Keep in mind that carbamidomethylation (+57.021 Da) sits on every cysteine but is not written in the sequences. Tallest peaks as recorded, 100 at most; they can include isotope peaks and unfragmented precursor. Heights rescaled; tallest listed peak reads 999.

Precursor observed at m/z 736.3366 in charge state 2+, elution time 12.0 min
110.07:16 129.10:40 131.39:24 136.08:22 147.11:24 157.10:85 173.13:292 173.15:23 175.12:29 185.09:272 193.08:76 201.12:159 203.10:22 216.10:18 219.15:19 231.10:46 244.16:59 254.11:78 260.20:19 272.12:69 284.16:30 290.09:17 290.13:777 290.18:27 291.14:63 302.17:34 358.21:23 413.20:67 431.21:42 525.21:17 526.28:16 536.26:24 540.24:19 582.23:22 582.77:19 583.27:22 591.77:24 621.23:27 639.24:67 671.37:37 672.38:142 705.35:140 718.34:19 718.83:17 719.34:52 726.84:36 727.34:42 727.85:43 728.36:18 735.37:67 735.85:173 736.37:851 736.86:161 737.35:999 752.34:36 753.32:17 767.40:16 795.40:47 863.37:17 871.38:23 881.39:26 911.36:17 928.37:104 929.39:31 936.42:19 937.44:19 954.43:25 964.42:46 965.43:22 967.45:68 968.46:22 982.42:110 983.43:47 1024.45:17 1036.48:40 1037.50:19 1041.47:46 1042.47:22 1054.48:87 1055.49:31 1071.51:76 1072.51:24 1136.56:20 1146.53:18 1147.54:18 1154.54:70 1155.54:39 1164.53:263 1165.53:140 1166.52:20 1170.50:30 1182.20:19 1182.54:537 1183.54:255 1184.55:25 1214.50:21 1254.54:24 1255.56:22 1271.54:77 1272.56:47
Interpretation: SITELGGHGDSQPSS
ID confidence: 99%
Mods: none; Molecular formula: C59H94N18O26; Calculated mass: 1470.6587 Da; Mass error: -0.0 ppm; Neutral mass: 1470.659 Da; Order not shown by the fragments: S1-I2, G6-H8, G9-D10
Interpreted peaks: 290.13 y3 | 1182.54 b12 | 173.13 a2 | 185.09 PS internal | 1164.53 b12-H2O | 1183.54 b12 isotope | 201.12 b2 | 1165.53 b12-H2O isotope | 928.37 y10 | 1054.48 b11 | 157.10 PS-CO internal | 1271.54 y13 | 193.08 y2 | 1154.54 a12 | 272.12 y3-H2O | 967.45 b10 | 413.20 b4-H2O | 291.14 y3 isotope | 795.40 b8 | 1041.47 y11 | 231.10 TE internal | 431.21 b4 | 1036.48 b11-H2O | 1155.54 a12 isotope | 302.17 b3 | 1055.49 b11 isotope | 284.16 b3-H2O | 1170.50 y12 | 1184.55 b12 2nd isotope | 591.77 b12++ | 203.10 TE-CO internal | 1042.47 y11 isotope | 583.27 b12-H2O++ isotope | 1166.52 b12-H2O 2nd isotope | 582.77 b12-H2O++ | 216.10 SQ internal | 110.07 imm(H) | 526.28 b5-H2O

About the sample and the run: The sample originates from Scophthalmus maximus. Experimental condition: material: liver lipid droplets; time: 48 hours post-injection; treatment: PBS injection (control). enzyme=trypsin. Spectra were recorded on Q Exactive HF using HCD fragmentation.